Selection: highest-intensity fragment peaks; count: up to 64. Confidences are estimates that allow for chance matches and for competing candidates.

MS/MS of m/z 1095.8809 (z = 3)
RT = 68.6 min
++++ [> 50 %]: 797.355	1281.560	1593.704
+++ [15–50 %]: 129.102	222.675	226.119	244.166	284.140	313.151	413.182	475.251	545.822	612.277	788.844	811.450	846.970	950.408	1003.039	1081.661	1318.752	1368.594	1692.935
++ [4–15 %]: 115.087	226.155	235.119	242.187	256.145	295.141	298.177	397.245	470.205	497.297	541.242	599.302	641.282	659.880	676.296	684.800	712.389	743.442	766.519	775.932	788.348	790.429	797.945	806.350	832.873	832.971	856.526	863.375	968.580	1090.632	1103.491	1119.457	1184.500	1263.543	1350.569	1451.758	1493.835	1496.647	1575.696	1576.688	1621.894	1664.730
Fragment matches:
y2 +PK 244.17
y5 +SGS 475.25
y8 +SED 806.35
y9 +G 863.38
y10 +S 950.41
y12 +SF 1184.50
y13 +P 1281.56
y13 2+ 641.28
y14 +S 1368.59
y14 2+ 684.80
y15 +Q 1496.65
y16 +P 1593.70
y16 2+ 797.36
y17 +A 1664.73
y17 2+ 832.87
b2 +IK 242.19
b7 766.52
b9 +SD 968.58
b10 +L 1081.66
b13 +PWE 1493.84
b14 2+ +G 775.93
b15 +A 1621.89
b15 2+ 811.45
b16 +A 1692.94
b16 2+ 846.97
b19 2+ +PQS 1003.04
y1-H2O 129.10
y2-H2O 226.16
y8-H2O 788.35
y13-H2O 1263.54
y14-H2O 1350.57
y16-H2O 1575.70
y16-NH3 1576.69
y16-NH3 2+ 788.84
internal PQ 226.12
internal PW-CO 256.15
internal PW 284.14
internal PQS-H2O 295.14
internal PSL 298.18
internal PQS 313.15
internal PSLV 397.25
internal PWE 413.18
internal PWEG 470.21
internal PWEGA 541.24
internal PSLVSD 599.30
internal PWEGAA 612.28
First choice: IKKPSLVSDLPWEGAAPQSPSFSGSEDSGSPK
Confidence in the match: firm, 99%
Next best: n/a
Mods: none; Calculated monoisotopic mass: 3284.6201 Da; Error: +0.2 ppm; Share of listed intensity explained: 84%; Bond coverage: 17 of 31; Neutral mass: 3284.621 Da; Order taken from the database: I1-K2, K3-V7, S8-D9, P11-E13, S21-F22, S25-D27, S28-S30, P31-K32

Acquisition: The sample material stems from Homo sapiens. Experimental condition: material: kidney tissue; method: LC-MS/MS, Q Exactive HF. The data were collected using HCD fragmentation.